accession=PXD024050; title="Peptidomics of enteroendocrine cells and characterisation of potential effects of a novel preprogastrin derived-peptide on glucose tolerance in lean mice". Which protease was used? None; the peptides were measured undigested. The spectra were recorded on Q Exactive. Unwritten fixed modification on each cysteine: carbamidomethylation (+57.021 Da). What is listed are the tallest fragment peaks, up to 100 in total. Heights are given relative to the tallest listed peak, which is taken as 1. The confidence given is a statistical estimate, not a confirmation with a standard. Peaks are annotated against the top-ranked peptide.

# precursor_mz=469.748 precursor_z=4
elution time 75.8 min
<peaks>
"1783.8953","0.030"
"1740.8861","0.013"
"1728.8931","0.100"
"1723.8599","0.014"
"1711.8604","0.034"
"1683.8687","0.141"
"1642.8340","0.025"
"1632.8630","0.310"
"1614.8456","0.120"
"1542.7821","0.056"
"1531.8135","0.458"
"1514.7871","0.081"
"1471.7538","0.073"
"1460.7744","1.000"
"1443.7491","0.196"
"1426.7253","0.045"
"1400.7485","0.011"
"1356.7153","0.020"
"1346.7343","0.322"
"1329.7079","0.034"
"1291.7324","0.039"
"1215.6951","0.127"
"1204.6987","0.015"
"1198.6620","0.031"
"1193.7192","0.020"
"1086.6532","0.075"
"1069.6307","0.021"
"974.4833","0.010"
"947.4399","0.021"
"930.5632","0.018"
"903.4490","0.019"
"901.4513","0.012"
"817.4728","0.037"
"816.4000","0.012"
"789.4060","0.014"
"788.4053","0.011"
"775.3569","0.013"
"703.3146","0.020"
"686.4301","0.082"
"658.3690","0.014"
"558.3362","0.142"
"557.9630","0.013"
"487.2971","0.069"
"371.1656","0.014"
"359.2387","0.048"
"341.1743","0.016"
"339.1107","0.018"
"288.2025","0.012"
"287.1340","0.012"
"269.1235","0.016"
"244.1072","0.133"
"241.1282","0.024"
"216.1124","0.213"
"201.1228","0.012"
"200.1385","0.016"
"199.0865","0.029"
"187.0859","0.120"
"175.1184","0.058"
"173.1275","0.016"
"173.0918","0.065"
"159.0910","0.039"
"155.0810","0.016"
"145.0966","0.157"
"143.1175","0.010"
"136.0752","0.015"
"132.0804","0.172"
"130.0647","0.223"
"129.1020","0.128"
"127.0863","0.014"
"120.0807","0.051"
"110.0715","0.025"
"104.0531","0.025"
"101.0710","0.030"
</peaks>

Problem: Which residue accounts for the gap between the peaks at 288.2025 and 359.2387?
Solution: Observed difference: 71.0362. Matching residue: alanine (A). Residue mass: 71.0371.

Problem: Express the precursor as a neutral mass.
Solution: With 1.00728 as the proton mass, (m/z − 1.00728) × 4 = 1874.963 Da.

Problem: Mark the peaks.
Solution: y1 = 175.1184, y2 = 288.2025, y3 = 359.2387, y4 = 487.2971, y5 = 558.3362, y6 = 686.4301, y7 = 817.4728, y9 = 1086.6532, y10 = 1215.6951, y11 = 1346.7343, y12 = 1460.7744, y13 = 1531.8135, y14 = 1632.8630, b2 = 244.1072, y9-NH3 = 1069.6307, y10-NH3 = 1198.6620, y11-NH3 = 1329.7079, y12-NH3 = 1443.7491, y13-NH3 = 1514.7871, y14-H2O = 1614.8456, a2 = 216.1124, int. TA-CO = 145.0966, int. TA-H2O = 155.0810, int. TA = 173.0918, int. KA = 200.1385, int. TAN-H2O = 269.1235, int. TAN = 287.1340, immonium Q = 101.0710, immonium M = 104.0531, immonium W = 159.0910

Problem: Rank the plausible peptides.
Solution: {"GWTANMERIMKAQALR": 0.99}

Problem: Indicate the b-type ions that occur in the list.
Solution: b2.

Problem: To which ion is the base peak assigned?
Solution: m/z 1460.7744 is identified as y12, representing the last 12 residues (NMERIMKAQALR), charge 1+.

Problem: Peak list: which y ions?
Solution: y1, y2, y3, y4, y5, y6, y7, y9, y10, y11, y12, y13 and y14.

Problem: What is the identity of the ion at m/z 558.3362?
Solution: The ion y5 accounts for m/z 558.3362: the last 5 residues (AQALR), charge 1+.